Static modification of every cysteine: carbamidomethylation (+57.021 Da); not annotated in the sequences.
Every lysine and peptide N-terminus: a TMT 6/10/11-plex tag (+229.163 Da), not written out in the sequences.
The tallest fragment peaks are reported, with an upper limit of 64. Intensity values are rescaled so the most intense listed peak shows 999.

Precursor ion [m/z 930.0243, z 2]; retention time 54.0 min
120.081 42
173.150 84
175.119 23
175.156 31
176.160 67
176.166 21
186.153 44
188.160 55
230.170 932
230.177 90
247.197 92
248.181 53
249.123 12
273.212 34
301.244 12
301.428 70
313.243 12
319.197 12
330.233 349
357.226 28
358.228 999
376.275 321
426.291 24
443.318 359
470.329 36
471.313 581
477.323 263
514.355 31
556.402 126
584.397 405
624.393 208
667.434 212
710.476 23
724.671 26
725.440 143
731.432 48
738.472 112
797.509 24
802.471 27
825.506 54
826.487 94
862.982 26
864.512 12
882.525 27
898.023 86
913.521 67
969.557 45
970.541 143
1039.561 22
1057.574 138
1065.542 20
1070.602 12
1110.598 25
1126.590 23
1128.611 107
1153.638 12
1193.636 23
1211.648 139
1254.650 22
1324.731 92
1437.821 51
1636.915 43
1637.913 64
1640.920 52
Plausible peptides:
1. QILM[Oxidation]ASGSTTFTK [99%]
PTMs: oxidation on M4
Chemical formula: C76[13C]8H141N17[15N]2O25S
Error: +3.5 ppm
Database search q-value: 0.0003
Species: Mus musculus
Residues the ladder does not order: none
Peak labels:
120.081 42 immonium F
173.150 84 none
175.119 23 none
175.156 31 none
176.160 67 none
176.166 21 none
186.153 44 none
188.160 55 none
230.170 932 intact tag
230.177 90 none
247.197 92 none
248.181 53 none
249.123 12 internal-TF
273.212 34 none
301.244 12 none
301.428 70 none
313.243 12 none
319.197 12 none
330.233 349 a1+
357.226 28 none
358.228 999 b1+
376.275 321 y1+
426.291 24 none
443.318 359 a2+
470.329 36 none
471.313 581 b2+
477.323 263 y2+
514.355 31 none
556.402 126 a3+
584.397 405 b3+
624.393 208 y3+
667.434 212 b4-CH4SO+
710.476 23 none
724.671 26 none
725.440 143 y4+
731.432 48 b4+
738.472 112 b5-CH4SO+
797.509 24 none
802.471 27 b5+
825.506 54 b6-CH4SO+
826.487 94 y5+
862.982 26 none
864.512 12 none
882.525 27 b7-CH4SO+
898.023 86 parent-CH4SO++
913.521 67 y6+
969.557 45 b8-CH4SO+
970.541 143 y7+
1039.561 22 y8-H2O+
1057.574 138 y8+
1065.542 20 none
1070.602 12 b9-CH4SO+
1110.598 25 y9-H2O+
1126.590 23 none
1128.611 107 y9+
1153.638 12 none
1193.636 23 none
1211.648 139 y10-CH4SO+
1254.650 22 none
1324.731 92 y11-CH4SO+
1437.821 51 y12-CH4SO+
1636.915 43 none
1637.913 64 none
1640.920 52 none

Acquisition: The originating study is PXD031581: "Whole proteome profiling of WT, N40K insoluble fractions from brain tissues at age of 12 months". In terms of species, the sample is from Mus musculus. Experimental condition: run type: fraction series; material: hippocampus; time: 12 months of age; extract: RIPA-insoluble fraction (8 M urea, 2% SDS); tmt mix: wild type and N40K transgenic; fraction: 34. The peptides come from proteins digested with trypsin. Instrument: Q Exactive HF, HCD.